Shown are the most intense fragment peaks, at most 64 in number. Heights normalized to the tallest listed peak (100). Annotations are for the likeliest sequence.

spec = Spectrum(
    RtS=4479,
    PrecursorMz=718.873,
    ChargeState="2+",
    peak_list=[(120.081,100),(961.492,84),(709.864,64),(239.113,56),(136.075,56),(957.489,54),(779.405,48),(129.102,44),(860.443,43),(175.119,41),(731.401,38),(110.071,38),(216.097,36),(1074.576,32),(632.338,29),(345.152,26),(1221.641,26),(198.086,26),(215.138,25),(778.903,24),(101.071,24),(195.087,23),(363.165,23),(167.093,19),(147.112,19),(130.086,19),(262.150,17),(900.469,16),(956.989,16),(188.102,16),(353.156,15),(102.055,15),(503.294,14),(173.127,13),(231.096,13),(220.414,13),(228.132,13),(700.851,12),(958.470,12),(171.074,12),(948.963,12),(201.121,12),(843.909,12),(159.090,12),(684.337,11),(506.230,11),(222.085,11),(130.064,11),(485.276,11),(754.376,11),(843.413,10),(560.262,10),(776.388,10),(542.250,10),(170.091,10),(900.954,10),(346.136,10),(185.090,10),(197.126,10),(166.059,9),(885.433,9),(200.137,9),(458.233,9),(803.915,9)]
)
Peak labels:
imm(F)	120.081
y_8	961.492
prec-H2O(2+)	709.864
y_7	860.443
y_1	175.119
y_6	731.401
b_2	216.097
y_9	1074.576
y_5	632.338
b_3-H2O	345.152
y_10	1221.641
b_2-H2O	198.086
int. LT	215.138
a_1	101.071
b_3	363.165
y_2	262.150
a_2	188.102
imm(E)	102.055
y_4	503.294
int. LS-CO	173.127
int. TE	231.096
int. LS	201.121
y_4-H2O	485.276
y_7-NH3	843.413
b_3-NH3	346.136
int. LT-H2O	197.126
b_4-H2O	458.233
Ranking:
- QSFLTEVEQLSR 99%
Mods: none
Calculated mass: 1435.7307 Da
Matched intensity: 52%
Backbone bonds with an ion: 9 of 11
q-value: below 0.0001
Protein: Interleukin-1 receptor-associated kinase 1 (IRAK1, P51617)
Protein positions: 254-265
Species: Homo sapiens

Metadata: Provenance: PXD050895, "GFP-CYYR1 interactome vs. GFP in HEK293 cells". Sampled organism(s): Homo sapiens. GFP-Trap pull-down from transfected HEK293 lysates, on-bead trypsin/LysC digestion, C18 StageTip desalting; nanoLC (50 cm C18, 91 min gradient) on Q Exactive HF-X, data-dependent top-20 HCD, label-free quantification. Experimental condition: strain: HEK293; material: cell lysate; extract: GFP-Trap affinity pull-down. Proteolysis was carried out with trypsin. Note that the data were acquired on Q Exactive HF-X with HCD fragmentation.